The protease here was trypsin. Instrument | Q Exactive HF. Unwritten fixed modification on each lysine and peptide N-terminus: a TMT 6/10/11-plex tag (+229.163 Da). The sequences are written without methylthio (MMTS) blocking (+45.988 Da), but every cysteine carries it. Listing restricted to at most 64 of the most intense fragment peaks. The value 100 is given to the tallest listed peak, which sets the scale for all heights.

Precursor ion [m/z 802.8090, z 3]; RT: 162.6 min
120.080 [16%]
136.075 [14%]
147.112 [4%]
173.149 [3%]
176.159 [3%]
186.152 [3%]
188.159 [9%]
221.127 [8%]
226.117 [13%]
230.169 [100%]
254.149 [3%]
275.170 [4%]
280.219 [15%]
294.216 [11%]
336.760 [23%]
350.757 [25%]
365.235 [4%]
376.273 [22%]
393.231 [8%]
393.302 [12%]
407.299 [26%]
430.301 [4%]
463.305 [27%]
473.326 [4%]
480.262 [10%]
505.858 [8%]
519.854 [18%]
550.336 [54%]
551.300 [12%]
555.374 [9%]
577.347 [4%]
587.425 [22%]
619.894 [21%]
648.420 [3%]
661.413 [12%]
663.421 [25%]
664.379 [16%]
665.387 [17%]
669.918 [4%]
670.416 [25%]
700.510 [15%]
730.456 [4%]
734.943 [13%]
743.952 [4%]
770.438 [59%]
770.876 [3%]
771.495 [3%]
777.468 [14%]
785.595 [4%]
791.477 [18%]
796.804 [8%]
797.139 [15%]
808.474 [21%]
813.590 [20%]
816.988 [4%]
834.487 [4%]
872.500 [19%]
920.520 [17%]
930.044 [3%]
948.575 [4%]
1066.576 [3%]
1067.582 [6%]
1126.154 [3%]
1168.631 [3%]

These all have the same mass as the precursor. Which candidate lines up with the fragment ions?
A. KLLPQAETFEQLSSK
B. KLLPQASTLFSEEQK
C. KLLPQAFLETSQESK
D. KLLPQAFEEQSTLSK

Result: A, KLLPQAETFEQLSSK. b and y ions matched to peaks: 21 for A, 9 for B, 10 for C and 10 for D.

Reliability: very high, 99%
Ion assignments:
376.273	y1+ +K
463.305	y2+ +S
550.336	y3+ +S
663.421	y4+ +L
791.477	y5+ +Q
920.520	y6+ +E
1067.582	y7+ +F
1168.631	y8+ +T
587.425	b1+ +K
294.216	b1++
700.510	b2+ +L
350.757	b2++
813.590	b3+ +L
407.299	b3++
519.854	b5++ +PQ
555.374	b6++ +A
619.894	b7++ +E
670.416	b8++ +T
743.952	b9++ +F
808.474	b10++ +E
872.500	b11++ +Q
661.413	b8-H2O++
734.943	b9-H2O++
785.595	a3+
796.804	precursor-H2O+++
797.139	precursor-NH3+++
226.117	int. PQ
120.080	Imm-F
230.169	tag ion